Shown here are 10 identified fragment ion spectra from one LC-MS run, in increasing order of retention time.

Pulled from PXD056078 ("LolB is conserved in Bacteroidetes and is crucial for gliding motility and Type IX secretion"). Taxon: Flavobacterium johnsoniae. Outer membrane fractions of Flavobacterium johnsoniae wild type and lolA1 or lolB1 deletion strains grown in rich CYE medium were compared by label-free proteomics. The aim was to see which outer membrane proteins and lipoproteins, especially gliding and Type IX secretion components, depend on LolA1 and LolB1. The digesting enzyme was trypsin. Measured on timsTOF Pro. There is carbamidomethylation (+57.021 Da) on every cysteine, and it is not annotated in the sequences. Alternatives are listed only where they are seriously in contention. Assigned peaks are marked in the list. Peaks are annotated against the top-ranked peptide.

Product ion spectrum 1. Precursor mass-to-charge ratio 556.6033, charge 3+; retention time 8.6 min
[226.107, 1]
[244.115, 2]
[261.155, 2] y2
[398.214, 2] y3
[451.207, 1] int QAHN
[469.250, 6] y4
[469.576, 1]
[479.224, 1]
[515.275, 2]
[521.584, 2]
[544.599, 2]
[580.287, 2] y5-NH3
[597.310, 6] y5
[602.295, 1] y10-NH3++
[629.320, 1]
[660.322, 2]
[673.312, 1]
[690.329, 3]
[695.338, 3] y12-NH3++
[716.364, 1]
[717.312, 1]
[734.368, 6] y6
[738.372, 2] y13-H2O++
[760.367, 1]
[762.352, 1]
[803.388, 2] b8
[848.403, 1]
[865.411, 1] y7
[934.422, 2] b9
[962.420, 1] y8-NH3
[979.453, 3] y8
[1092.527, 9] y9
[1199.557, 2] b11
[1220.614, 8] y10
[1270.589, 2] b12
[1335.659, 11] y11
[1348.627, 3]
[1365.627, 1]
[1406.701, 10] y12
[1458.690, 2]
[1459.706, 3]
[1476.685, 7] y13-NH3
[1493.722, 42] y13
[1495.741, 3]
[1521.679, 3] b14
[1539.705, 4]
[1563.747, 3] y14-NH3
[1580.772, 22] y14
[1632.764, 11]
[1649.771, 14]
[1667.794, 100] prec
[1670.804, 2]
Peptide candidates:
* SSSADKINMHQAHNK (0.99)
Mass error: +2.1 ppm
Backbone bonds with an ion: 14 of 14
Protein's organism: Flavobacterium johnsoniae
Measured neutral mass: 1666.788 Da

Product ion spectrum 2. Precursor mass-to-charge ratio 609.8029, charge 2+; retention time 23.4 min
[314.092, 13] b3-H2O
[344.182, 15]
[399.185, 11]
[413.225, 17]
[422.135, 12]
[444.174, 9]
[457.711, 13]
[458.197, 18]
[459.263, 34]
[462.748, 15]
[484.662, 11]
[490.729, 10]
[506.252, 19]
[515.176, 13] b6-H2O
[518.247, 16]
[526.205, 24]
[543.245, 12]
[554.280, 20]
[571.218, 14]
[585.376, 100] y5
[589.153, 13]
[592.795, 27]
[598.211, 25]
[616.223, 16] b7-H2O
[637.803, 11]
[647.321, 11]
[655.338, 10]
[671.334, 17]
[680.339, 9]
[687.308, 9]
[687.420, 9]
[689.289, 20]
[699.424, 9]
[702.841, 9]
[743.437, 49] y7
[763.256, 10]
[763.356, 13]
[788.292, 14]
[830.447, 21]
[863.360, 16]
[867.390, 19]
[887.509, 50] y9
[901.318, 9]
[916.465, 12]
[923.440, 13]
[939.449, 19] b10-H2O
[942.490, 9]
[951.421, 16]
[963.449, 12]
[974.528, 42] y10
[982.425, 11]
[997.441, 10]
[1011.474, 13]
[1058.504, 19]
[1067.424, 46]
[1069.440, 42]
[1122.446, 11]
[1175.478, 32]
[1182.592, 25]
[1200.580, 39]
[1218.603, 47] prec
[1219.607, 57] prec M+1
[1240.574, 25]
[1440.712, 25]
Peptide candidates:
* EDSGSGTPLLSR (0.90)
Mass error: +2.0 ppm
Backbone bonds with an ion: 4 of 11
Protein's organism: Flavobacterium johnsoniae
Measured neutral mass: 1217.591 Da

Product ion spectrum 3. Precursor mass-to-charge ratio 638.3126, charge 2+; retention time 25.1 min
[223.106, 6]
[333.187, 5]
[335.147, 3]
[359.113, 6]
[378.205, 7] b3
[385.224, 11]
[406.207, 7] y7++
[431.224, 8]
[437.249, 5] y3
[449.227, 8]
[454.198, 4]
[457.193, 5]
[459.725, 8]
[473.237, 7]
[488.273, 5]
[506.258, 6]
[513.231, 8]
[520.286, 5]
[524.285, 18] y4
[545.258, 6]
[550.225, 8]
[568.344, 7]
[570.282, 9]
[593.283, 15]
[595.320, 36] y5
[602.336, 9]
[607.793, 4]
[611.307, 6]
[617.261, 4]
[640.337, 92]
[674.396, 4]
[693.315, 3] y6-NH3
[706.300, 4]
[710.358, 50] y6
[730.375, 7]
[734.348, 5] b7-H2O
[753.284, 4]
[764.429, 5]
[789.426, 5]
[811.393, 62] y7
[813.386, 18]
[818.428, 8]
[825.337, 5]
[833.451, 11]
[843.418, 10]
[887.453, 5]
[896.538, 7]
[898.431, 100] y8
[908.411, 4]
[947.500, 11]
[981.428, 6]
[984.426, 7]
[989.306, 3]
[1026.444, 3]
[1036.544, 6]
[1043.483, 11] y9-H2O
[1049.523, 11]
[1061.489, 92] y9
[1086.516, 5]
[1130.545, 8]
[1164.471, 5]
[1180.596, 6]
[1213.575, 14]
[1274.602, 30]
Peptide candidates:
* TLYSTDASVYR (0.99)
Mass error: -2.8 ppm
Backbone bonds with an ion: 7 of 10
Measured neutral mass: 1274.611 Da

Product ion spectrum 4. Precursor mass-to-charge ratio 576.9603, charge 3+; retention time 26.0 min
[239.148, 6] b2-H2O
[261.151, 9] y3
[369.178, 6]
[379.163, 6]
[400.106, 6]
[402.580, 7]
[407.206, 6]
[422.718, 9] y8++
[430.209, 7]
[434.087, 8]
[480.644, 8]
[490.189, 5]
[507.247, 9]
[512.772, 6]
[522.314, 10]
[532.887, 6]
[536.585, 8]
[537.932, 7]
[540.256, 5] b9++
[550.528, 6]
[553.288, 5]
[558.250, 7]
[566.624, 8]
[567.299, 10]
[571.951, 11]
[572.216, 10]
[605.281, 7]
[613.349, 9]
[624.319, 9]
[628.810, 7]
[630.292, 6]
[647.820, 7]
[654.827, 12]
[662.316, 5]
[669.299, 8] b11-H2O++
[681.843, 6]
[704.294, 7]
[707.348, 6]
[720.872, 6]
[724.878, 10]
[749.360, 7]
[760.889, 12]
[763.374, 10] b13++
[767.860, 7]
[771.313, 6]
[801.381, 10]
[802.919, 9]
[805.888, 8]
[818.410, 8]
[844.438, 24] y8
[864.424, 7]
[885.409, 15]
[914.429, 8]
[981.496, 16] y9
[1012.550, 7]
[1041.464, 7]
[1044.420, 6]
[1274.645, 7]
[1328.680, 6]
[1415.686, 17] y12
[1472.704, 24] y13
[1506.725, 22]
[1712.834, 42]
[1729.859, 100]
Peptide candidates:
* KQGWTFHGHEFLGGK (0.99)
Mass error: +3.4 ppm
Backbone bonds with an ion: 7 of 14
Measured neutral mass: 1727.859 Da

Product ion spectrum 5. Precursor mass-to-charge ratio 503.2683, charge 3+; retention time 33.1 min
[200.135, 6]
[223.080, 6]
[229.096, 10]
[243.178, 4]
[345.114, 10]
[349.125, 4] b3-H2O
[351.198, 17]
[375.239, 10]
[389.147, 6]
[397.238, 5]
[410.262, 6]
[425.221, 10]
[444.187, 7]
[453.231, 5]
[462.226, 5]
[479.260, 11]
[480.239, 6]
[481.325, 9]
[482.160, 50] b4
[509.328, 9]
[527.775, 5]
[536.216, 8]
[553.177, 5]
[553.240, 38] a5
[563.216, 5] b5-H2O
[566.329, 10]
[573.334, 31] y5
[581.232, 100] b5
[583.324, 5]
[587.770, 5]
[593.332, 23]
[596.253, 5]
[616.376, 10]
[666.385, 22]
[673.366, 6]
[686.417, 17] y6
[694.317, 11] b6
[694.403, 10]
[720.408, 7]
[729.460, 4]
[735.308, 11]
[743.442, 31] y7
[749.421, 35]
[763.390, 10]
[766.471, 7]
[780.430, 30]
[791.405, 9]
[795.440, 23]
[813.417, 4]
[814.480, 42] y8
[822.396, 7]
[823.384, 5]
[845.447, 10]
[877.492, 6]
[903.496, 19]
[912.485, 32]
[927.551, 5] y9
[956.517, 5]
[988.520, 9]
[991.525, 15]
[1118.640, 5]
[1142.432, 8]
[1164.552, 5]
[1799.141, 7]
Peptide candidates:
* HDNDVIAGINNVVK (0.90)
Mass error: +2.7 ppm
Backbone bonds with an ion: 6 of 13
Protein's organism: Flavobacterium johnsoniae
Measured neutral mass: 1506.783 Da

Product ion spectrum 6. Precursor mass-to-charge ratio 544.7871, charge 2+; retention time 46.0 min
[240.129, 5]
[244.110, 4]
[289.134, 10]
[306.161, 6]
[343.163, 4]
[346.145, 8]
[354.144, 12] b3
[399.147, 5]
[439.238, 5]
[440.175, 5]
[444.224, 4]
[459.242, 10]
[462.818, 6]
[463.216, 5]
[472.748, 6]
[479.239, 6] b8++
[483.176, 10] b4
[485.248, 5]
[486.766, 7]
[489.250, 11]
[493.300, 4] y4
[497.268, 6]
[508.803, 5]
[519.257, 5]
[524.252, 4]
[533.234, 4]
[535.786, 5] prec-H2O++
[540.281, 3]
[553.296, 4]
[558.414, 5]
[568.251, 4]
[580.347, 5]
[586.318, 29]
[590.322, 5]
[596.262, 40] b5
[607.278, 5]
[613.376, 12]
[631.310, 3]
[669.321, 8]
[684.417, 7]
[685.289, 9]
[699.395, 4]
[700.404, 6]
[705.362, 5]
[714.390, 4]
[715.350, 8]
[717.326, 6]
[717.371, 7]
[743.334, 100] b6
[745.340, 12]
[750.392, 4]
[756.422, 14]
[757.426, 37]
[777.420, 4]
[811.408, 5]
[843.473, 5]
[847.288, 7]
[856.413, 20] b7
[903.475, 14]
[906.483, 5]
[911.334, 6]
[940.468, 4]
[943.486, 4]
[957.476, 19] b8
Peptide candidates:
* SHEELFITI (0.99)
Mass error: +4.3 ppm
Backbone bonds with an ion: 6 of 8
Measured neutral mass: 1087.560 Da

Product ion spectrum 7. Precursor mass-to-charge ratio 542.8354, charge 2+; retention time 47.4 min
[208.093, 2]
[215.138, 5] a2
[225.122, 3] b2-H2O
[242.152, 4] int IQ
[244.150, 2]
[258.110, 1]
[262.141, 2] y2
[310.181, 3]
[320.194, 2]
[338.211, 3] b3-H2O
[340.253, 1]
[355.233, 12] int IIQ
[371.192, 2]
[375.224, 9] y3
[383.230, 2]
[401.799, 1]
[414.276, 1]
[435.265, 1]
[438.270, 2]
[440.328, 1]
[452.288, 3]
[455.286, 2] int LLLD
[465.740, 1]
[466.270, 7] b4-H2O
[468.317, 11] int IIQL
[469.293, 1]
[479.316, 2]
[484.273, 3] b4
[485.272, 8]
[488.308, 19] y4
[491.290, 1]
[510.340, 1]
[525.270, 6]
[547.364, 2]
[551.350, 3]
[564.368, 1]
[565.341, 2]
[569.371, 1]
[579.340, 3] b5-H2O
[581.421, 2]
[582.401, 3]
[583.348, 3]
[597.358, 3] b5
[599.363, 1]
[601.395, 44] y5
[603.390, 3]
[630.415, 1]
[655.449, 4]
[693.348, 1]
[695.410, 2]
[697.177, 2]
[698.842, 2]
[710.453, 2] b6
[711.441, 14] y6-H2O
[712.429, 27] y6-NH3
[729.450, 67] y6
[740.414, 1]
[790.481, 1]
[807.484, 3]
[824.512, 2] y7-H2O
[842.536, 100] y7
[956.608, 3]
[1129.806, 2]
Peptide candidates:
* EIIQLLLDK (0.99)
Mass error: +2.1 ppm
Backbone bonds with an ion: 6 of 8
Protein's organism: Flavobacterium johnsoniae
Measured neutral mass: 1083.656 Da

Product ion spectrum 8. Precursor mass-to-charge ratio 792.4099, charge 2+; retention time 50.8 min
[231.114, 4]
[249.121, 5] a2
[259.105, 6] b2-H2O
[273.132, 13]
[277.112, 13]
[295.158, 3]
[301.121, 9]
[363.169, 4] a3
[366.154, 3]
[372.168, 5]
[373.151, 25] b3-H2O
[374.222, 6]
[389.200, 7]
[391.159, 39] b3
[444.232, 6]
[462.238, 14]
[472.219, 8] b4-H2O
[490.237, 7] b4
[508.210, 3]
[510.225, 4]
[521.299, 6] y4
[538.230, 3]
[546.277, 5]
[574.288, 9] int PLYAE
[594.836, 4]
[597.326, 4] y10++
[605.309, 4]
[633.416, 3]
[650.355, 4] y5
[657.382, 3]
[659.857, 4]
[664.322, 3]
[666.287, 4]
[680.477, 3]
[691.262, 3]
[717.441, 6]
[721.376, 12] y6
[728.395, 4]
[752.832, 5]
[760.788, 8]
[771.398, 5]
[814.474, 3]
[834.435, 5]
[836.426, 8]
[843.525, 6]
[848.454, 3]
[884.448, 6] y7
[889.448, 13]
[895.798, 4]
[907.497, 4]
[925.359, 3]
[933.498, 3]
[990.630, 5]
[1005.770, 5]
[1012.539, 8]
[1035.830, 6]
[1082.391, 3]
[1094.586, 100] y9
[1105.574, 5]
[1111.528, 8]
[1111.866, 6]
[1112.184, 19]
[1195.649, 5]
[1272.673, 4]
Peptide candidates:
* EFNVPLYAEFINK (0.99)
Mass error: +1.3 ppm
Backbone bonds with an ion: 6 of 12
Measured neutral mass: 1582.805 Da

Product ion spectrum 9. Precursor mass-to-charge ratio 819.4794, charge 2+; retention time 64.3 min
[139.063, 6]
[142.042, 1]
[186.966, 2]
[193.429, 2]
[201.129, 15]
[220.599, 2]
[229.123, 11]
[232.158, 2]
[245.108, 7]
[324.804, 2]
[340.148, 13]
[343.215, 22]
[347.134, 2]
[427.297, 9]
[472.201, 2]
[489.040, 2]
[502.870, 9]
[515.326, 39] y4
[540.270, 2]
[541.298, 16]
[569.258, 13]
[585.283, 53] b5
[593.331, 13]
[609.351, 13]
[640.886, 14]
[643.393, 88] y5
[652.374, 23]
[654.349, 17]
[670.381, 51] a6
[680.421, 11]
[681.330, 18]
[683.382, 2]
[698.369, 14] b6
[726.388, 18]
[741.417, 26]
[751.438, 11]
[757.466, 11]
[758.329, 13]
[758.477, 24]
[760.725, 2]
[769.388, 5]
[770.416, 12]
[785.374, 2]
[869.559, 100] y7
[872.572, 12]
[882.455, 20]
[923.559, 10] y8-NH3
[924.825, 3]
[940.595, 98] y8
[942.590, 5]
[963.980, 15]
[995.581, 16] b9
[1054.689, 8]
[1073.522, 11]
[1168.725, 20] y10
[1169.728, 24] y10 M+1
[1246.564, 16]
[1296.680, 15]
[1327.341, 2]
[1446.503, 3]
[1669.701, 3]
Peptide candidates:
* DLIQDIAIIQLLNR (0.90)
Mass error: -4.2 ppm
Backbone bonds with an ion: 6 of 13
Protein's organism: Flavobacterium johnsoniae
Measured neutral mass: 1636.944 Da

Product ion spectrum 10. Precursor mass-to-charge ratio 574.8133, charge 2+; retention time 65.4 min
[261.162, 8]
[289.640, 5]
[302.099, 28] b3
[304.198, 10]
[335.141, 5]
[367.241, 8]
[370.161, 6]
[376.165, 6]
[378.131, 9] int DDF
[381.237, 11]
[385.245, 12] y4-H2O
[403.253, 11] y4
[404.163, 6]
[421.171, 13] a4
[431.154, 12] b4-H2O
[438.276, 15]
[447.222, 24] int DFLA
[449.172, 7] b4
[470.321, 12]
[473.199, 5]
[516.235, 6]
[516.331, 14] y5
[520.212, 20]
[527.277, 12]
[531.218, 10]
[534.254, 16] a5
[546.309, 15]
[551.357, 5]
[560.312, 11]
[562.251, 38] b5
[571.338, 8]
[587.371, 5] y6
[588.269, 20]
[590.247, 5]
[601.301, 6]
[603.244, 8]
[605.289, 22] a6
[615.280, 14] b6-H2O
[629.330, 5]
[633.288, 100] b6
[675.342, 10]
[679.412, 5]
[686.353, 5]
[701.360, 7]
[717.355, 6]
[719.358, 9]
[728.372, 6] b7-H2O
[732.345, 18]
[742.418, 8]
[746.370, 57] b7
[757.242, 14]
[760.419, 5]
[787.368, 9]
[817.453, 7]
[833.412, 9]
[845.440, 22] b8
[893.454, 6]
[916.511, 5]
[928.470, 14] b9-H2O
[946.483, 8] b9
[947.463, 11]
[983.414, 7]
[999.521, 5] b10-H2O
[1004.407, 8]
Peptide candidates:
* ADDFLAIVTAI (0.99)
Mass error: -0.4 ppm
Backbone bonds with an ion: 7 of 10
Protein's organism: Flavobacterium johnsoniae
Measured neutral mass: 1147.612 Da